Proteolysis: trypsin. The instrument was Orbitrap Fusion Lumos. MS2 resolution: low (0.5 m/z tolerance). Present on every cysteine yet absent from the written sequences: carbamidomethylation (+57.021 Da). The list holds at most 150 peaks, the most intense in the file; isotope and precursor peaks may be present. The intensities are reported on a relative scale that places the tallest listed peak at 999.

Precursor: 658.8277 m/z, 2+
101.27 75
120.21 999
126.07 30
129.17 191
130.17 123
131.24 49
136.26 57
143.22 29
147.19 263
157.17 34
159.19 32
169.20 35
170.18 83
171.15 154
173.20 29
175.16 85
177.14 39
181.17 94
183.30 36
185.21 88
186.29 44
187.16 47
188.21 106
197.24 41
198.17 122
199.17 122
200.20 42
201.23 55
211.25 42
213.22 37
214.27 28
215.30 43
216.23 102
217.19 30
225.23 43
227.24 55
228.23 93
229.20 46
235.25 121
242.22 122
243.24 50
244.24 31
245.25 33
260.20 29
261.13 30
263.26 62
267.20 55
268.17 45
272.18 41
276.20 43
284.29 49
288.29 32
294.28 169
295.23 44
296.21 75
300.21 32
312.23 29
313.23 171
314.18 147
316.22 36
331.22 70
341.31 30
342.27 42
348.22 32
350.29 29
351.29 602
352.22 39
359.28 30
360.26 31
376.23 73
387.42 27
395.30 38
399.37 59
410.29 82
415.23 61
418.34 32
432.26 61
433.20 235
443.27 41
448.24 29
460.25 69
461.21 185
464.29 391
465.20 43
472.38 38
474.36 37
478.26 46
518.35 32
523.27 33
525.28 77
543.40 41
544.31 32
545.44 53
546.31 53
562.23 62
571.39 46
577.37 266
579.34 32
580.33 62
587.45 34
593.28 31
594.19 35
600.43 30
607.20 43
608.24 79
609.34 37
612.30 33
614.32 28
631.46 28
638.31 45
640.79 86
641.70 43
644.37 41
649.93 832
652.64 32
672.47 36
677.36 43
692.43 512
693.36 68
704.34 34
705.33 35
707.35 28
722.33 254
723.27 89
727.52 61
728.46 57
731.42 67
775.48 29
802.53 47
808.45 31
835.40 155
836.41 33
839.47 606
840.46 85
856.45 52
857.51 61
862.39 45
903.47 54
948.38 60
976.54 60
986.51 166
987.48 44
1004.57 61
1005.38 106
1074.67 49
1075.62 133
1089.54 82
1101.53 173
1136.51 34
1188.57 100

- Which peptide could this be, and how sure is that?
  QSDFFDIIGFK
ID confidence: 99%

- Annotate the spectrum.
  147.19 y1+, 294.28 y2+, 351.29 y3+, 464.29 y4+, 577.37 y5+, 692.43 y6+, 839.47 y7+, 986.51 y8+, 1101.53 y9+, 1188.57 y10+, 216.23 b2+, 331.22 b3+, 478.26 b4+, 129.17 y1-H2O+, 276.20 y2-H2O+, 198.17 b2-H2O+, 460.25 b4-H2O+, 461.21 b4-NH3+, 608.24 b5-NH3+, 722.33 b6-H2O+, 835.40 b7-H2O+, 1005.38 b9-H2O+, 188.21 a2+, 649.93 parent-H2O++, 120.21 F immonium, 352.22 y3+ iso1, 465.20 y4+ iso1, 609.34 b5-NH3+ iso1, 693.36 y6+ iso1, 840.46 y7+ iso1, 987.48 y8+ iso1

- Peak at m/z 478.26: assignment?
  m/z 478.26 is assigned as b4+, that is, the first 4 residues (QSDF), charge 1+.

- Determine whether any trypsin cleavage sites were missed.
  No.